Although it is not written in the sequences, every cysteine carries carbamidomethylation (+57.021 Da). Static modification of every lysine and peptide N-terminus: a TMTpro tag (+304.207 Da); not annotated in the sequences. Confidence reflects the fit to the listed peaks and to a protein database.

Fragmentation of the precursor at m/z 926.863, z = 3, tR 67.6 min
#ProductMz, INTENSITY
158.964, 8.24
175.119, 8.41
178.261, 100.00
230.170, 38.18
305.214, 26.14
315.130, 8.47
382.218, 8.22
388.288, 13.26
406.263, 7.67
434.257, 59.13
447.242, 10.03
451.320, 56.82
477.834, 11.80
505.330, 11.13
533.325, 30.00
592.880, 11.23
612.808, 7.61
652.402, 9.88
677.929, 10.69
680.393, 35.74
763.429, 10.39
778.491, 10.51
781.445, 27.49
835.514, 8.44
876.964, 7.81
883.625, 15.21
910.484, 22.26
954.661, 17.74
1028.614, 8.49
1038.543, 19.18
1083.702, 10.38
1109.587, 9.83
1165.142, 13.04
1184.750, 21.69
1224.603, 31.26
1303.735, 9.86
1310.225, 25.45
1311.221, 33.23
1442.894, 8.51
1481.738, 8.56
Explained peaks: y1 at 451.320; y2 at 883.625; y3 at 954.661; y3++ at 477.834; y4 at 1083.702; y5 at 1184.750; y5++ at 592.880; y7++ at 677.929; b1 at 434.257; b2 at 533.325; b3 at 680.393; b4 at 781.445; b5 at 910.484; b6 at 1038.543; b7 at 1109.587; b8 at 1224.603; b11 at 1481.738; b4-H2O at 763.429; a1 at 406.263; a2 at 505.330; a3 at 652.402; int QAD at 315.130; cleaved tag at 305.214
Proposed peptide: EVFTEQADLSGITEAKK
Estimated confidence: 99%
PTMs: only the fixed ones
Formula: C105[13C]21H207N23[15N]6O39
Monoisotopic mass: 2777.5633 Da
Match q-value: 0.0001
Protein: Serine (or cysteine) peptidase inhibitor, clade A, member 3K (Serpina3k, A0A0R4J0I1)
Location: 335-351

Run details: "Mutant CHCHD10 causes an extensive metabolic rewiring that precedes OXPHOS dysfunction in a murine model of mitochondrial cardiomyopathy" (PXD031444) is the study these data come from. The sample comes from Mus musculus. Sample conditions: material: heart. The proteins underwent trypsin digestion. Note that the data were acquired on Orbitrap Fusion Lumos with HCD fragmentation.